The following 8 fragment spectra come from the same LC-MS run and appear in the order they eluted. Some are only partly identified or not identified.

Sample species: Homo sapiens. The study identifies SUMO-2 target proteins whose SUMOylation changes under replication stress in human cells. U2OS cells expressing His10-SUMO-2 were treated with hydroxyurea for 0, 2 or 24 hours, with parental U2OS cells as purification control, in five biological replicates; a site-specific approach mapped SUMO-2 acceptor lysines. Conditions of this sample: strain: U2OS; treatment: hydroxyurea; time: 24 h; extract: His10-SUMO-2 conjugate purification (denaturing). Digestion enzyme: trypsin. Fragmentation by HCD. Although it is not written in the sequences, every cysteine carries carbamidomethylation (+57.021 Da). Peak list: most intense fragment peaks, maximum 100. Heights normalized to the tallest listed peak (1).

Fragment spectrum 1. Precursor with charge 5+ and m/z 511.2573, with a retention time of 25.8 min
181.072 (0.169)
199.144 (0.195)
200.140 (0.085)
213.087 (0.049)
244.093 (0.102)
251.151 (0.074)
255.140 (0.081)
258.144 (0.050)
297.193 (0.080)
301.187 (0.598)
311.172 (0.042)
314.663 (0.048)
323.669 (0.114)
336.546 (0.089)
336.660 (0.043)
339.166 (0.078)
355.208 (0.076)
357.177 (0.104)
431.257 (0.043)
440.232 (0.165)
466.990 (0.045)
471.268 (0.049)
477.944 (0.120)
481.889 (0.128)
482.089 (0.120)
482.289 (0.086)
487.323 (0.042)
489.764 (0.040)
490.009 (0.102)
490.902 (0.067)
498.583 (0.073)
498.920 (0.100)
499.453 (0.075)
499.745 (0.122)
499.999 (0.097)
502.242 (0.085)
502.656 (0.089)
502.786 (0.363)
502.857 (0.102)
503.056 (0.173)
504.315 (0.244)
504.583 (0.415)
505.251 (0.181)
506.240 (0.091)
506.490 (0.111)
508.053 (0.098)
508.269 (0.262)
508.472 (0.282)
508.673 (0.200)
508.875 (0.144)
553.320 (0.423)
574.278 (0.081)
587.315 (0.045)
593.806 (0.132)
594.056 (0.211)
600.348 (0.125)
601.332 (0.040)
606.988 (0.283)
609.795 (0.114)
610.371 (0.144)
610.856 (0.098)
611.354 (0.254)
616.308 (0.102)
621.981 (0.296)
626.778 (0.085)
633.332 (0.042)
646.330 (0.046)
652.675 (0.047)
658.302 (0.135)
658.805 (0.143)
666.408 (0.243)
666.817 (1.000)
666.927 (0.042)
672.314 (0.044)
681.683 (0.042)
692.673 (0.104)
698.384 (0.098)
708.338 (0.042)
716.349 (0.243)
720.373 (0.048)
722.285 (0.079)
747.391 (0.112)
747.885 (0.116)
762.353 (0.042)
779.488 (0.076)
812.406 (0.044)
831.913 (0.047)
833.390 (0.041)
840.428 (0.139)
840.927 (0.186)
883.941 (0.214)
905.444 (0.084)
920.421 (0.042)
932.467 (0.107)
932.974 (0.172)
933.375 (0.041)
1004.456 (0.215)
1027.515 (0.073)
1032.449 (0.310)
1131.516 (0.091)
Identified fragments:
- y8 2+, 504.315
- y8 3+, 336.546
- y12 2+, 747.391
- y14 2+ +GE, 840.428
- y15 2+ +S, 883.941
- y16 2+ +P, 932.467
- y16 3+, 621.981
- y18 3+ +PD, 692.673
- b1 +(carb)-H, 181.072
- y2-NH3, 258.144
- y9-NH3 2+, 553.320
- y14-NH3 2+, 831.913
- b6-NH3, 672.314
- b6-NH3 2+, 336.660
- y14 2+ iso1, 840.927
- y16 2+ iso1, 932.974
Ranked matches:
* (carb)-HPAKPDPSGECNPDLRLRGHQK - 90%
Precursor mass error: +1.5 ppm
Matched intensity: 18%

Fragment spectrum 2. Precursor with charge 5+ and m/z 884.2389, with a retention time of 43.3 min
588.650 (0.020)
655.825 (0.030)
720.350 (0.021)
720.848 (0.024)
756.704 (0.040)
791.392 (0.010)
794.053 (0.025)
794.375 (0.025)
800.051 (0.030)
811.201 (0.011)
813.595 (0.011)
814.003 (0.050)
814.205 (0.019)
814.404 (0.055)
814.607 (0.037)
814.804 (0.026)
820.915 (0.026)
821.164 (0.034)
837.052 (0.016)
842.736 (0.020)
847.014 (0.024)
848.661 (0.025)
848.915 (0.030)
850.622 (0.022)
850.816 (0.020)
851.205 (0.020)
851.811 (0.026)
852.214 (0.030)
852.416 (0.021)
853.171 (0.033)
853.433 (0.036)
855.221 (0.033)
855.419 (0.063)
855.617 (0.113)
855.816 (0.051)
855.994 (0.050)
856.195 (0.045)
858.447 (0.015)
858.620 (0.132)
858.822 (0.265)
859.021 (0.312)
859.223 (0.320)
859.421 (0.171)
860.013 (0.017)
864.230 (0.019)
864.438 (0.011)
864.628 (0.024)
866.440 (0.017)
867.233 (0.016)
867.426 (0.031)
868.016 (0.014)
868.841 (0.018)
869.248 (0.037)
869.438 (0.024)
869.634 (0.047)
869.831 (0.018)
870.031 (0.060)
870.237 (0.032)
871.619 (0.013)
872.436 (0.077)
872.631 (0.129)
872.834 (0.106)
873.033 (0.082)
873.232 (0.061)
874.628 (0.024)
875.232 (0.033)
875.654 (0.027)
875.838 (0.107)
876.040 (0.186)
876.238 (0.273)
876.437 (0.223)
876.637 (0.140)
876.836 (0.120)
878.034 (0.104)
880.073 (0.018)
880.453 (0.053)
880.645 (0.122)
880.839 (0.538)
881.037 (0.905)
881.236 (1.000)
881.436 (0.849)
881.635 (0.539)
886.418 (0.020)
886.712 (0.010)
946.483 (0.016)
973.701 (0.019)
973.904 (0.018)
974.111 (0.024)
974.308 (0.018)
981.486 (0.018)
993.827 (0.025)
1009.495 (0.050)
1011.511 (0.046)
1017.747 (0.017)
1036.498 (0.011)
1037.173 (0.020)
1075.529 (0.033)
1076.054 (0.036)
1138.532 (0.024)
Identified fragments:
- y10 2+, 655.825
- y11 2+ +E, 720.350
- y17 3+, 756.704
- y19 3+ +EE, 842.736
- b7, 880.453
- b8 +E, 1009.495
- b9 +E, 1138.532
- b14 2+, 946.483
- b16 2+ +EE, 1075.529
- b23 3+, 1036.498
- p-H2O 5+, 880.645
- p-NH3 5+, 880.839
- y11 2+ iso1, 720.848
- p-NH3 5+ iso1, 881.037
- p-NH3 5+ iso2, 881.236
- p-NH3 5+ iso3, 881.436
Ranked matches:
* (pyro)-QLELRQEEERRRREEEMRRQQEEMMRRQQEGFK - 60%

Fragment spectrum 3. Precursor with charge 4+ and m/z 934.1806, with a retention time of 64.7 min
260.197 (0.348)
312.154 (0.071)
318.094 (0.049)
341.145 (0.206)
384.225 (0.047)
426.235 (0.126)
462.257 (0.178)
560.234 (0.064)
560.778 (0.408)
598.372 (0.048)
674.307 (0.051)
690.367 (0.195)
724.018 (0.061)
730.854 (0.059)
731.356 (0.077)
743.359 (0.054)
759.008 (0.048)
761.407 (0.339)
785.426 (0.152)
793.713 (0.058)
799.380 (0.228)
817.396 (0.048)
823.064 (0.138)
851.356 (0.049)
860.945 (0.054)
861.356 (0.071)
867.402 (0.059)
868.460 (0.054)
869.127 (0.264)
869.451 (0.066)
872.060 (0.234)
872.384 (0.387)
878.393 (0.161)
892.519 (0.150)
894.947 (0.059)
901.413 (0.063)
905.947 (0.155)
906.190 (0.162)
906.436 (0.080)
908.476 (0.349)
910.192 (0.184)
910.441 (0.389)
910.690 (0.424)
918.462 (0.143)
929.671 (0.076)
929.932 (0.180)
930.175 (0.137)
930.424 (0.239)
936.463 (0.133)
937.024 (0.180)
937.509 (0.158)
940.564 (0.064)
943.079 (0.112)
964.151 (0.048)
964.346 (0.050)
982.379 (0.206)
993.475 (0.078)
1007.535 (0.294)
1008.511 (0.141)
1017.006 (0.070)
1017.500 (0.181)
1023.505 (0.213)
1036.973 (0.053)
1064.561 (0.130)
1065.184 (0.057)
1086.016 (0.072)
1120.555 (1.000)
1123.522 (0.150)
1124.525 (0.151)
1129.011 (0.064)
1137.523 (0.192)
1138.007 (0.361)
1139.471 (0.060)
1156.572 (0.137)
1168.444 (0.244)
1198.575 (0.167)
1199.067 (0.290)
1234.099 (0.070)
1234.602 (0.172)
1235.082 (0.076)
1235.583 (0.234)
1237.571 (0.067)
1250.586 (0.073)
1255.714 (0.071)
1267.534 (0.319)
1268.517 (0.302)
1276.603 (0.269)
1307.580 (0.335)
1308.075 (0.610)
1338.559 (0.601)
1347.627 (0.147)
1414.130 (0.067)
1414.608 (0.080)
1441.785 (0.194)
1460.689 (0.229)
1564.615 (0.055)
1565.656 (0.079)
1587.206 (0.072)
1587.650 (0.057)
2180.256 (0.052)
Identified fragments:
- y2 +LK, 260.197
- y4 +SD, 462.257
- y6 +EV, 690.367
- y7 +A, 761.407
- y8 +F, 908.476
- y9 +D, 1023.505
- y10 +P, 1120.555
- y10 2+, 560.778
- y11 +D, 1235.583
- y13 +PQ, 1460.689
- y13 2+, 730.854
- y18 2+, 1017.006
- y19 3+ +H, 724.018
- y21 2+ +PE, 1198.575
- y21 3+, 799.380
- y22 2+ +A, 1234.099
- y22 3+, 823.064
- b3 +(pyro)-QIS, 312.154
- b9, 982.379
- b10 +W, 1168.444
- b11 +V, 1267.534
- b12 +A, 1338.559
- b15 2+ +PEH, 851.356
- b20 2+, 1137.523
- b23 2+ +PQD, 1307.580
- b23 3+, 872.060
- b28 2+, 1587.206
- b9-H2O, 964.346
- b20-NH3 2+, 1129.011
- p-H2O 4+, 929.671
- p-NH3 4+, 929.932
- int(SDD), 318.094
- int(PQD), 341.145
- int(PDFAE), 560.234
- y13 2+ iso1, 731.356
- p-NH3 4+ iso1, 930.175
- p-NH3 4+ iso2, 930.424
- y21 2+ iso1, 1199.067
- y22 2+ iso1, 1234.602
- b23 2+ iso1, 1308.075
Ranked matches:
* (pyro)-QISDDSESHWVAPEHTERSVPQDPDFAEVSDLK - 99%
Precursor mass error: +3.1 ppm
Matched intensity: 53%

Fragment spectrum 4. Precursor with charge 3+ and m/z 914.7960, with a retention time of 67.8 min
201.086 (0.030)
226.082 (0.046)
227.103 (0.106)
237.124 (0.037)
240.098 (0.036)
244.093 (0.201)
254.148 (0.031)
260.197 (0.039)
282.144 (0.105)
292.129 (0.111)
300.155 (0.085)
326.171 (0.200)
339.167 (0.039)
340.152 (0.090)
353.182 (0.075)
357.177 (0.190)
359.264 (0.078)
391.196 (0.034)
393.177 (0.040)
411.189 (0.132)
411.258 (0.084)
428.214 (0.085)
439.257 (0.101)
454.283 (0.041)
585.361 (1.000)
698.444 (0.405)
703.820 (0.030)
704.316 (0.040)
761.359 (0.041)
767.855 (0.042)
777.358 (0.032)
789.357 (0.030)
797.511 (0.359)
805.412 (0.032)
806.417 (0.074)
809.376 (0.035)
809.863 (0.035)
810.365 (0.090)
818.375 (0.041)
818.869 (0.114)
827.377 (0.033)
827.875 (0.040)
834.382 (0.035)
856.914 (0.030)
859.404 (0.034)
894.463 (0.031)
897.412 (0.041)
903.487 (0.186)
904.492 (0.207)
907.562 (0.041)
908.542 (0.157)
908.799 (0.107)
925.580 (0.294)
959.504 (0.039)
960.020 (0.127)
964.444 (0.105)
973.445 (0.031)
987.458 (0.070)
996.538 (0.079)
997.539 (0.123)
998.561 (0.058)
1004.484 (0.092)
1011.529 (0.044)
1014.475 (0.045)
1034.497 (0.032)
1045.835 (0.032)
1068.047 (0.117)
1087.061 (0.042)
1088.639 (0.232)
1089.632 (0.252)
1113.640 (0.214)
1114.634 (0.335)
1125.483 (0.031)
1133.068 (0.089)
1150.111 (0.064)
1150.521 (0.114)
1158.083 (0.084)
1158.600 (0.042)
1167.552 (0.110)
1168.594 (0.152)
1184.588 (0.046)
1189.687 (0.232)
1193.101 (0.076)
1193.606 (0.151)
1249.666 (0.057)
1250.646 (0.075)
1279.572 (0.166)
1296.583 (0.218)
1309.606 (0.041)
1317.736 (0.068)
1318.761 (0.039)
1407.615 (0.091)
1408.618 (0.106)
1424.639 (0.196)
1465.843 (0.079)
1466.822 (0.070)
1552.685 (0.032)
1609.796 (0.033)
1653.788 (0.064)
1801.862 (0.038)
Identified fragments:
- y2 +IK, 260.197
- y3 +V, 359.264
- y5 +PE, 585.361
- y6 +I, 698.444
- y7 +V, 797.511
- y8 +Q, 925.580
- y9 +Y, 1088.639
- y10 +T, 1189.687
- y11 +Q, 1317.736
- y18 2+, 1158.083
- y19 2+ +A, 1193.606
- b2 +QD, 244.093
- b3 +L, 357.177
- b4 +A, 428.214
- b8, 1004.484
- b9 +Y, 1167.552
- b10 +E, 1296.583
- b12 2+ +Q(deam)Q, 777.358
- b13 2+ +T, 827.875
- b15 2+ +YQ, 973.445
- y8-H2O, 907.562
- y8-NH3, 908.542
- y8-H2O 2+, 454.283
- y17-NH3 2+, 1068.047
- y19-H2O 2+, 1184.588
- b2-H2O, 226.082
- b3-H2O, 339.167
- b3-NH3, 340.152
- b4-NH3, 411.189
- b7-NH3, 859.404
- b8-NH3, 987.458
- b9-NH3, 1150.521
- b10-NH3, 1279.572
- b11-H2O, 1407.615
- b11-NH3, 1408.618
- b11-H2O 2+, 704.316
- b13-H2O 2+, 818.869
- b15-H2O 2+, 964.444
- p-H2O 3+, 908.799
- int(PE), 227.103
- int(QY), 292.129
- int(DLA), 300.155
- int(PEV), 326.171
- int(YQV), 391.196
- int(QTY), 393.177
- int(VIPE), 439.257
Ranked matches:
* QDLAYERQYEQ(deam)QTYQVIPEVIK - 55%
* QDLAYERQYEQQTYQVIPEVIK as its M+1 isotope - 25%
* QDLAYERQYEQQ(deam)TYQVIPEVIK - 20%

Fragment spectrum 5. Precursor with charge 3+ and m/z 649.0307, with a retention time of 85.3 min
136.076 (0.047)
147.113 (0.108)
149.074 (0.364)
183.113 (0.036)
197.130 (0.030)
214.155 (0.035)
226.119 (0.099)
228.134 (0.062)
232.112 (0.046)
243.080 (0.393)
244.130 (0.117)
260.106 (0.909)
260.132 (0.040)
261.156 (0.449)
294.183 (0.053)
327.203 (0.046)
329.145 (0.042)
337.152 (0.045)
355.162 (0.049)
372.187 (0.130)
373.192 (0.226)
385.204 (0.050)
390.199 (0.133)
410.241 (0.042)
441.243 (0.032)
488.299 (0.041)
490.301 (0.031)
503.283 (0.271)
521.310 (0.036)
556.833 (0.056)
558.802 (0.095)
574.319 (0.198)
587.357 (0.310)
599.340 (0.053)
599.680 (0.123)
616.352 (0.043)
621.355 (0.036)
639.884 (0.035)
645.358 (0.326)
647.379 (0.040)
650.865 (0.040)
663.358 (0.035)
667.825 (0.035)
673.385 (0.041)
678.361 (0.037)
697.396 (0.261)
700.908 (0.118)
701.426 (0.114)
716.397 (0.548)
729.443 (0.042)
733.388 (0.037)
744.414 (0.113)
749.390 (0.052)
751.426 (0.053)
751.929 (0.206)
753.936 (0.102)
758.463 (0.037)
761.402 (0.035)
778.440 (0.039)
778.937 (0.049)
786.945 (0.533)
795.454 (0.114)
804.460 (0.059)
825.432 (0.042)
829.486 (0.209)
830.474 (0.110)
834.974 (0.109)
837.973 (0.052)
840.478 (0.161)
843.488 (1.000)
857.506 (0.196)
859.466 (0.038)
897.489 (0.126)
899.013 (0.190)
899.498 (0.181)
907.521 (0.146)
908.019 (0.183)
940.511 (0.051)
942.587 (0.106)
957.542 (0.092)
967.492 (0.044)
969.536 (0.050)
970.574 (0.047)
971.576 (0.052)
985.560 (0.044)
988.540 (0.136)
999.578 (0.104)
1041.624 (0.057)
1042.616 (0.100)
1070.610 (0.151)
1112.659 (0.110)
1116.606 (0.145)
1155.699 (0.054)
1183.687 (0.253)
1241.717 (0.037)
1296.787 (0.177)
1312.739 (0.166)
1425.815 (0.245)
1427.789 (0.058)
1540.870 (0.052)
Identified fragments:
- y1 +K, 147.113
- y2 +N, 261.156
- y3 +E, 390.199
- y4 +L, 503.283
- y5 +A, 574.319
- y6 +A, 645.358
- y7 +A, 716.397
- y8 +I, 829.486
- y9 +Q, 957.542
- y13 2+, 751.426
- y14 2+ +A, 786.945
- y15 2+ +L, 843.488
- y16 2+ +Q, 907.521
- b2 +MQ, 260.106
- b3 +L, 373.192
- b8, 988.540
- b9 +Q, 1116.606
- b9 2+, 558.802
- b11 2+ +IA, 650.865
- b14 2+ +AAL, 778.440
- y2-NH3, 244.130
- y3-H2O, 372.187
- y9-NH3, 940.511
- y15-NH3 2+, 834.974
- y16-NH3 2+, 899.013
- b2-NH3, 243.080
- a2, 232.112
- int(IAAA), 327.203
- int(QQIA), 441.243
- int(LAFR), 488.299
- b14 2+ iso1, 778.937
- y16 2+ iso1, 908.019
Ranked matches:
* MQLAFRLQQIAAALENK - 99%
Precursor mass error: +4.5 ppm
Matched intensity: 54%

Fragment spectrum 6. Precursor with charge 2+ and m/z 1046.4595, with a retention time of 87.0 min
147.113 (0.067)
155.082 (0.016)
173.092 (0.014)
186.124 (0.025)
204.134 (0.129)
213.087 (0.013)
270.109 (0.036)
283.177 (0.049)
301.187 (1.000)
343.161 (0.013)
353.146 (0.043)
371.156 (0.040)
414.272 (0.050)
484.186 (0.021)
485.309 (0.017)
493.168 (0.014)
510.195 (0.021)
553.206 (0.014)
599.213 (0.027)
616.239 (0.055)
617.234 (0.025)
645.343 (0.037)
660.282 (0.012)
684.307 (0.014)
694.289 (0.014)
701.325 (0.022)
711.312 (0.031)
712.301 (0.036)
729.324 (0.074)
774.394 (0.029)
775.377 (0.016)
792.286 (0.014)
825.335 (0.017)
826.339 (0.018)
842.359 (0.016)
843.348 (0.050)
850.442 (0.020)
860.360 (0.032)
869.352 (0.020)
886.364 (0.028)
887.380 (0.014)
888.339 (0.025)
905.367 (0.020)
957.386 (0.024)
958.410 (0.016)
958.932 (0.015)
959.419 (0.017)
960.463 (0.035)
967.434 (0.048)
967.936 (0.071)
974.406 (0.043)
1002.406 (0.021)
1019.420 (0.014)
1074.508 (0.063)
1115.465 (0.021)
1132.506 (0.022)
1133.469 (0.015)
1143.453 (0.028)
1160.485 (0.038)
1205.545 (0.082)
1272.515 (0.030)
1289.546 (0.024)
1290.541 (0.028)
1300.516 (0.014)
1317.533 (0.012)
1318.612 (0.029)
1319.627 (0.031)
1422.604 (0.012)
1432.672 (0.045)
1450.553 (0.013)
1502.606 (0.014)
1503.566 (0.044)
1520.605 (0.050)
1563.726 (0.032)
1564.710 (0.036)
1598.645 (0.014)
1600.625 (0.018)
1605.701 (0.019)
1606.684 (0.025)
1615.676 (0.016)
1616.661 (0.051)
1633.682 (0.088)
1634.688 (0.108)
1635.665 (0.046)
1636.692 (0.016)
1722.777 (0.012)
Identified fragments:
- y1 +K, 147.113
- y2 +G, 204.134
- y3 +P, 301.187
- y4 +I, 414.272
- y5 +A, 485.309
- y6 +C, 645.343
- y8 +WE, 960.463
- y9 +N, 1074.508
- y10 +M, 1205.545
- y12 +NL, 1432.672
- y13 +M, 1563.726
- y17 2+, 967.434
- b8, 886.364
- b11 +MNW, 1317.533
- y2-H2O, 186.124
- y3-H2O, 283.177
- b5-H2O, 510.195
- b8-NH3, 869.352
- b11-NH3, 1300.516
- a11, 1289.546
- int(PG), 155.082
- int(PD), 213.087
- int(PDG), 270.109
- int(PDGT), 371.156
- int(PDGTMN), 616.239
- y17 2+ iso1, 967.936
- a11 iso1, 1290.541
Ranked matches:
* (carb)-NPDGTMNLMNWECAIPGK as its M+1 isotope - 90%
Matched intensity: 56%

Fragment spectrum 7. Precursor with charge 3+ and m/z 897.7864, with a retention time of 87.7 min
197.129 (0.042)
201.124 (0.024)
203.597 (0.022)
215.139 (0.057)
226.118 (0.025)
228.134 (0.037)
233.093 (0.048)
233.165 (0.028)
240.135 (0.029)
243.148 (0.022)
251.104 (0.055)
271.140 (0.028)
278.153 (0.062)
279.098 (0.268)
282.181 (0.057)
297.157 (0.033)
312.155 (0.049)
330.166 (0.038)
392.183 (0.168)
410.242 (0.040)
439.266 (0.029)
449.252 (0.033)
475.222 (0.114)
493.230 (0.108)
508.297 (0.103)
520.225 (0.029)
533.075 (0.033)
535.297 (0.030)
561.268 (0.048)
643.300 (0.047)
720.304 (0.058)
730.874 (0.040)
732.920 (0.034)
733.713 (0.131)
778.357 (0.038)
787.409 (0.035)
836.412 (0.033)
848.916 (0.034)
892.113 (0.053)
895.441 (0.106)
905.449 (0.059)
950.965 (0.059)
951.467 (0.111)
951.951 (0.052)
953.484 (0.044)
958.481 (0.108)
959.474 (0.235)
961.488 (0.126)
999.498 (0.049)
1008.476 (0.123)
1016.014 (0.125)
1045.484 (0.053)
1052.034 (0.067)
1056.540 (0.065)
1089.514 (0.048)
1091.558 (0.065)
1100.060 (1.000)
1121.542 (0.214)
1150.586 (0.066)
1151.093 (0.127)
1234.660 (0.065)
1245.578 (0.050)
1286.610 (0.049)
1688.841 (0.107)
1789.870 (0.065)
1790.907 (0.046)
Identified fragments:
- y2 +MK, 278.153
- y10, 1286.610
- y14, 1688.841
- y15 +T, 1789.870
- y15 2+, 895.441
- y16 2+ +Q, 959.474
- y17 2+ +I, 1016.014
- y19 2+ +PA, 1100.060
- y20 2+ +T, 1150.586
- b2 +YD, 279.098
- b3 +L, 392.183
- b4 +T, 493.230
- y14-NH3 2+, 836.412
- y16-NH3 2+, 950.965
- y19-NH3 2+, 1091.558
- b4-H2O, 475.222
- a2, 251.104
- p-NH3 3+, 892.113
- int(LT-H2O), 197.129
- int(LT), 215.139
- int(NI), 228.134
- int(PAI), 282.181
- int(DLT-H2O), 312.155
- int(DLT), 330.166
- int(PAIQ), 410.242
- y16-NH3 2+ iso1, 951.467
- y20 2+ iso1, 1151.093
Ranked matches:
* YDLTPAIQTTSTLYERGFENIMK - 90%
Precursor mass error: +4.2 ppm
Matched intensity: 61%

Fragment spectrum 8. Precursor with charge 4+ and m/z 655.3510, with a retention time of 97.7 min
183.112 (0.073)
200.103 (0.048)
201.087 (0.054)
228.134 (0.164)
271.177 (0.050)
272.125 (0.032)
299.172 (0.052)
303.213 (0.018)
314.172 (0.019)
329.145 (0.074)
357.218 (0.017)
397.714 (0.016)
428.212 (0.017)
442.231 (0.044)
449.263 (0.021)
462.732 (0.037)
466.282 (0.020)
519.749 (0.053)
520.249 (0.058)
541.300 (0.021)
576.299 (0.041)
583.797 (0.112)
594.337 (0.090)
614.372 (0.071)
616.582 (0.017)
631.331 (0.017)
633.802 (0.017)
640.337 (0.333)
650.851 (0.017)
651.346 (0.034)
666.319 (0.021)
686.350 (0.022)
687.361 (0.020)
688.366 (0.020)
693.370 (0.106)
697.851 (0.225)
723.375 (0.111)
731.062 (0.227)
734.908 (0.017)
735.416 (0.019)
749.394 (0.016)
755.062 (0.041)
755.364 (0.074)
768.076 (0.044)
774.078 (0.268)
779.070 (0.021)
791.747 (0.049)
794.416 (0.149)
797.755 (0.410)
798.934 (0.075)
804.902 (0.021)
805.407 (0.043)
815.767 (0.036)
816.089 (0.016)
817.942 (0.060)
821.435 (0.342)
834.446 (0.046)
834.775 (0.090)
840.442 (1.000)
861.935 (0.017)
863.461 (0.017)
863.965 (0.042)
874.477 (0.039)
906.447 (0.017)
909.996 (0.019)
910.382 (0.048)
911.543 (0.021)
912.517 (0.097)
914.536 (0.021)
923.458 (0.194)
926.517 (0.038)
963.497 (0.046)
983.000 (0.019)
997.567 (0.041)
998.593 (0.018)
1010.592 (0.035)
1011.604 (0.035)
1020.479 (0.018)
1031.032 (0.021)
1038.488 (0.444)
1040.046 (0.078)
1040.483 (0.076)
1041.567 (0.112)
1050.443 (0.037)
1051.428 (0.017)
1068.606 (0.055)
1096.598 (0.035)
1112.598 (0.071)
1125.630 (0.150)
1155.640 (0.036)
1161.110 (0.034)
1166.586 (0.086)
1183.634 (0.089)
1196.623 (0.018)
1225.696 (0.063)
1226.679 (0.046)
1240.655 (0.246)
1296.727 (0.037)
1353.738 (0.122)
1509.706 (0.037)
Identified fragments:
- y2 +RK, 303.213
- y3 +Y, 466.282
- y4 +Q, 594.337
- y5 +E, 723.375
- y6 +A, 794.416
- y6 2+, 397.714
- y7 +E, 923.458
- y8 +D, 1038.488
- y8 2+, 519.749
- y9 +K, 1166.586
- y9 2+, 583.797
- y10 2+ +L, 640.337
- y11 2+ +D, 697.851
- y12 +D, 1509.706
- y12 2+, 755.364
- y13 2+ +V, 804.902
- y16 2+ +SRI, 983.000
- y17 3+ +I, 693.370
- y18 3+ +I, 731.062
- y19 3+ +E, 774.078
- y20 3+ +A, 797.755
- y21 3+ +A, 821.435
- y22 3+ +G, 840.442
- b3 +VGA, 228.134
- b4 +A, 299.172
- b5 +E, 428.212
- b6 +I, 541.300
- b9 2+ +ISR, 449.263
- b10 +I, 1010.592
- y8-H2O, 1020.479
- y10-H2O 2+, 631.331
- y17-NH3 2+, 1031.032
- a4, 271.177
- p-H2O 4+, 650.851
- int(GAA), 200.103
- int(AE), 201.087
- int(AAE), 272.125
- int(AEI), 314.172
- int(AEQ), 329.145
- y8 2+ iso1, 520.249
- b10 iso1, 1011.604
Ranked matches:
* VGAAEIISRIVDDLKDEAEQYRK - 99%
Precursor mass error: +1.4 ppm
Matched intensity: 65%